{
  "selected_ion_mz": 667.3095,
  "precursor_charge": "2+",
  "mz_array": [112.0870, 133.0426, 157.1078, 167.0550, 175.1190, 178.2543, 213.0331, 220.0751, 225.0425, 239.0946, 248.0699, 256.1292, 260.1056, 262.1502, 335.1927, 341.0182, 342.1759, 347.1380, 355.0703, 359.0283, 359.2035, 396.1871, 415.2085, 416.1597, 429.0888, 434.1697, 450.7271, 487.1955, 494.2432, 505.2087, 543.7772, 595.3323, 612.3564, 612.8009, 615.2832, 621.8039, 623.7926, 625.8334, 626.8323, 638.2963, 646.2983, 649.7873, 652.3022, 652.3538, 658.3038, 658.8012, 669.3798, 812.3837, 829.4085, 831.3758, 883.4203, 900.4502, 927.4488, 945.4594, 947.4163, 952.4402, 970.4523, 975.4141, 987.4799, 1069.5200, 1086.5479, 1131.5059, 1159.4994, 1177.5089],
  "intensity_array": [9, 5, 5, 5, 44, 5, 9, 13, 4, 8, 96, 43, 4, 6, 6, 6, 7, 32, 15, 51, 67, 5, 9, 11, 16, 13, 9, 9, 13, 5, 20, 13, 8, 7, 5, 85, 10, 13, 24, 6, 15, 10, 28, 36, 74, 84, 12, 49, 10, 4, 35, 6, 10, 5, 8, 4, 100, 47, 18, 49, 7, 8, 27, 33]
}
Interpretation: SC[Carbamidomethyl]VSAC[Carbamidomethyl]GPRPSR (99%)
Modified residues: carbamidomethylation on C2 and carbamidomethylation on C6 | Monoisotopic mass: 1332.6027 Da | Error: +1.3 ppm | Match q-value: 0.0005 | Protein: Keratin, type II cuticular Hb3 (KRT83, P78385) | Residues the ladder does not order: P8-R9
Ion assignments: y9-NH3 = 970.4523; b2 = 248.0699; prec-NH3²⁺ = 658.8012; prec-H2O²⁺ = 658.3038; y3 = 359.2035; y10-NH3 = 1069.5200; y7-NH3 = 812.3837; b9 = 975.4141; y1 = 175.1190; y6-NH3 = 652.3538; y8-NH3 = 883.4203; b3 = 347.1380; b11 = 1159.4994; y10²⁺ = 543.7772; y9 = 987.4799; y9²⁺ = 494.2432; a2 = 220.0751; y5-NH3 = 595.3323; b4 = 434.1697; y6 = 669.3798; b4-H2O = 416.1597; y11²⁺ = 623.7926; y7 = 829.4085; imm R-NH3 = 112.0870; y8²⁺ = 450.7271; y7²⁺ = 415.2085; b5-H2O = 487.1955; a11 = 1131.5059; y5 = 612.3564; a9 = 947.4163; y3-NH3 = 342.1759; y10 = 1086.5479; y6²⁺ = 335.1927; y8 = 900.4502; y2 = 262.1502; b5 = 505.2087; y1-H2O = 157.1078; y11-NH3²⁺ = 615.2832; imm C(cam) = 133.0426; int. C[Carbamidomethyl]V = 260.1056

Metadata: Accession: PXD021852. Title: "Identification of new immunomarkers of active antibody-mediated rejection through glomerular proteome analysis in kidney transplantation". Source organism: Homo sapiens. Conditions of this sample: material: laser-microdissected glomeruli from FFPE kidney allograft biopsy. Cleavage enzyme: trypsin. Tandem mass spectra were obtained on Orbitrap Fusion Lumos.